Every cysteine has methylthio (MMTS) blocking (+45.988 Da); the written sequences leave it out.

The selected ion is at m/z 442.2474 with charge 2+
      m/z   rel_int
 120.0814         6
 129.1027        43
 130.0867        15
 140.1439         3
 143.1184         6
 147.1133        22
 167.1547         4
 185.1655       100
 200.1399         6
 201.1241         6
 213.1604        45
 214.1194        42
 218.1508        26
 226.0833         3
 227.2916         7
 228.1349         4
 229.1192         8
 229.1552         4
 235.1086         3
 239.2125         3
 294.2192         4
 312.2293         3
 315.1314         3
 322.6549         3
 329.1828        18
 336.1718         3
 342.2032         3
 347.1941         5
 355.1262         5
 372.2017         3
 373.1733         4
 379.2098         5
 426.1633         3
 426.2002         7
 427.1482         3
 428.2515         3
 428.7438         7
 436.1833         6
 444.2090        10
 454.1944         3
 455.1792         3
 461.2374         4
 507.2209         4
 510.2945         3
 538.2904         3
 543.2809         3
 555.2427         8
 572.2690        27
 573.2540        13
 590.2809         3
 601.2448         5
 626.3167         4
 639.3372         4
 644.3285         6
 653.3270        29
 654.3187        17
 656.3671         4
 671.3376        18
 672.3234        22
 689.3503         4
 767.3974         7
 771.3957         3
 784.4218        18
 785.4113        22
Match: VLVE[Dehydrated]NEAK
Probability correct: 85%
Alternative assignments: something unlisted (confidence 15%)
Modified residues: dehydration on E4
Elemental formula: C39H66N10O13
Monoisotopic mass: 882.4811 Da
Mass error: -0.9 ppm
Cleavages seen: 7 of 7
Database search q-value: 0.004
Fragment assignments:
ion	m/z
y1	147.1133
y2	218.1508
y3	347.1941
y4	461.2374
y5	572.2690
y6	671.3376
y6++	336.1718
y7	784.4218
b2	213.1604
b3	312.2293
y1-H2O	129.1027
y1-NH3	130.0867
y2-H2O	200.1399
y2-NH3	201.1241
y3-H2O	329.1828
y4-NH3	444.2090
y5-NH3	555.2427
y6-H2O	653.3270
y7-NH3	767.3974
b3-H2O	294.2192
a2	185.1655
int E[Dehydrated]N	226.0833
int NEA	315.1314
int E[Dehydrated]NE	355.1262
int E[Dehydrated]NEA	426.1633
int VE[Dehydrated]NE	454.1944

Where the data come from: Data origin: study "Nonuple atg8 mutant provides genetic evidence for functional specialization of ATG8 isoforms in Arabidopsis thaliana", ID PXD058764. The sample was obtained from Arabidopsis thaliana. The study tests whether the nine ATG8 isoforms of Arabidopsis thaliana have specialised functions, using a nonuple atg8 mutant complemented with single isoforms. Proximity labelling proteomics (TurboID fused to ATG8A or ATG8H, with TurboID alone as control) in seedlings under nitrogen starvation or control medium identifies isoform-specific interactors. The sample: strain: Col-0; material: seedlings, 7-day-old; extract: streptavidin pull-down of biotinylated proteins, on-bead trypsin digest. Digest: trypsin. Fragmentation was carried out by HCD, with Orbitrap Exploris 480 as the instrument.